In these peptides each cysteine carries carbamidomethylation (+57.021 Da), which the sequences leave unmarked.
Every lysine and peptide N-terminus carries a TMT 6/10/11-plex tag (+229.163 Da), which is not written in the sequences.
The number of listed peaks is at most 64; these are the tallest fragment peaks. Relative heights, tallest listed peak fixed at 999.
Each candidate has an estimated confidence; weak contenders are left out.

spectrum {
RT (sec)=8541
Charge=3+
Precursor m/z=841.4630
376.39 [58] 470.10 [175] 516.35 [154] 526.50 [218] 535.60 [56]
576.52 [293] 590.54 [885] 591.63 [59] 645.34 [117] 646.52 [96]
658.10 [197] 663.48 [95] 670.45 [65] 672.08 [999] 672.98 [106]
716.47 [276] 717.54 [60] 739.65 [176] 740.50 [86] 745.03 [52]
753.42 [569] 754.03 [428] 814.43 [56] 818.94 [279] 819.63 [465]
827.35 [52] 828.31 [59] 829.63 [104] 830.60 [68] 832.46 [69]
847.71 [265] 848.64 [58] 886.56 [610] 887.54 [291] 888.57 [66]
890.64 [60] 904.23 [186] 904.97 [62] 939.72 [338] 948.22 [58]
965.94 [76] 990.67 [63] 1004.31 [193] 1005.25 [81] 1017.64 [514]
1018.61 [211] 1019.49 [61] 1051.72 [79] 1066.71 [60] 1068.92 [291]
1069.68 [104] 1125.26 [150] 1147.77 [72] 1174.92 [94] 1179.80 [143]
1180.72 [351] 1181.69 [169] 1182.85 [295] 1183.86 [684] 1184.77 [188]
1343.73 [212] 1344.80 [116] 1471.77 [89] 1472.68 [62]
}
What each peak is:
470.10	b4^2
516.35	y4
526.50	b5^2
590.54	b6^2
645.34	y5
670.45	b2-H2O
672.08	b7^2
716.47	y6
717.54	y6 iso1
753.42	b8^2
818.94	b9^2
829.63	y7
830.60	y7 iso1
847.71	b10^2
886.56	y8
887.54	y8 iso1
904.23	b11^2
939.72	b12^2
1004.31	b13^2
1017.64	y9
1018.61	y9 iso1
1051.72	b5
1068.92	b14^2
1125.26	b15^2
1174.92	b16^2
1179.80	b6
1180.72	y10
1181.69	y10 iso1
1343.73	y11
1344.80	y11 iso1
1471.77	y12
1472.68	y12 iso1
Matches: {"TKYSLQYYMGLAEELVR": 0.99}
Modified residues: only the fixed ones
Monoisotopic mass: 2521.3656 Da
Precursor mass error: +0.6 ppm
Share of listed intensity explained: 65%
Backbone bonds with an ion: 13 of 16
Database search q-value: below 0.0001
From protein: Pyruvate carboxylase, mitochondrial (PC, P11498)
Location: 716-732
Organism: Homo sapiens
Observed mass: 2521.367 Da
Residues whose order the peaks leave open: T1-S4

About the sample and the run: The origin of the sample is Homo sapiens. Proteins were cut into peptides with trypsin. Mass spectrometer: Orbitrap Fusion. Fragmentation method: CID. MS2 resolution: low (0.5 m/z tolerance).